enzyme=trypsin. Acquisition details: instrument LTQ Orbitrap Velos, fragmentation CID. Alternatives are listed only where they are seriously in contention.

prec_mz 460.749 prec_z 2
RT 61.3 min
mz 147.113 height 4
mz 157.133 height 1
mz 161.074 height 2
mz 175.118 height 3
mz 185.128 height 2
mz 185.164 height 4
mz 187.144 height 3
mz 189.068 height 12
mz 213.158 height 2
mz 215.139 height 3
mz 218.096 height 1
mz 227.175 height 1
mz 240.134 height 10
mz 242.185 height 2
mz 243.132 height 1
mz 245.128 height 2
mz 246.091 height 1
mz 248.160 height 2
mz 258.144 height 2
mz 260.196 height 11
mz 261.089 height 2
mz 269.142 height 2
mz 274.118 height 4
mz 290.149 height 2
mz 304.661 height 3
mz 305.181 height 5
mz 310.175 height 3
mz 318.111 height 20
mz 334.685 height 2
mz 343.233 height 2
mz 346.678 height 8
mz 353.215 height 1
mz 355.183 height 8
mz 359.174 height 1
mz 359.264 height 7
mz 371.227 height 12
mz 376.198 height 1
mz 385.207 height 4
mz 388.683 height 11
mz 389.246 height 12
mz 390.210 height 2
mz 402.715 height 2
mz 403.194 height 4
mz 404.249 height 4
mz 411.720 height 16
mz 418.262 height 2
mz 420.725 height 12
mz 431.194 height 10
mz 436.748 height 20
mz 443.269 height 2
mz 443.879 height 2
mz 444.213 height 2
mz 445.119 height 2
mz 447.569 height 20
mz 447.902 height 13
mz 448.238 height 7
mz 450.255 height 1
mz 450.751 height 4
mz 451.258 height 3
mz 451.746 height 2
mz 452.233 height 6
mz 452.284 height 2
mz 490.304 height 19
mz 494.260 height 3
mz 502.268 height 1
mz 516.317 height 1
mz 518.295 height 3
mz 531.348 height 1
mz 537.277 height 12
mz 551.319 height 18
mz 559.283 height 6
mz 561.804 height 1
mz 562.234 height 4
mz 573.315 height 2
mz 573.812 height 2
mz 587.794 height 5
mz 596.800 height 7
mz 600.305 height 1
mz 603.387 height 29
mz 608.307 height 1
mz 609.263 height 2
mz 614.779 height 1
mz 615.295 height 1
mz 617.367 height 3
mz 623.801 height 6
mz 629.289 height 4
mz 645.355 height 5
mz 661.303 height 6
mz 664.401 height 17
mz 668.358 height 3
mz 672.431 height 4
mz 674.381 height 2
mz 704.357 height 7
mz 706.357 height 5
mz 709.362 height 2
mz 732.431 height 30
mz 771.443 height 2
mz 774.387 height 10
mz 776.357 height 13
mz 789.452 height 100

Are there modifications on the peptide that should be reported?
None.

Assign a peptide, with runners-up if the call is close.
- MGEIMVLK 99%

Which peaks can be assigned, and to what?
y1 at 147.113, a2 at 161.074, int. VL-CO at 185.164, b2 at 189.068, int. VL at 213.158, int. EI-CO at 215.139, y2-H2O at 242.185, int. EI at 243.132, y2 at 260.196, b3 at 318.111, y3 at 359.264, b4 at 431.194, prec-H2O^2 at 451.746, prec-NH3^2 at 452.233, y4 at 490.304, b5 at 562.234, y5 at 603.387, b6 at 661.303, y6 at 732.431, y7-H2O at 771.443, b7 at 774.387, y7 at 789.452

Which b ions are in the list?
b2, b3, b4, b5, b6 and b7.

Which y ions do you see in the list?
y1, y2, y3, y4, y5, y6 and y7.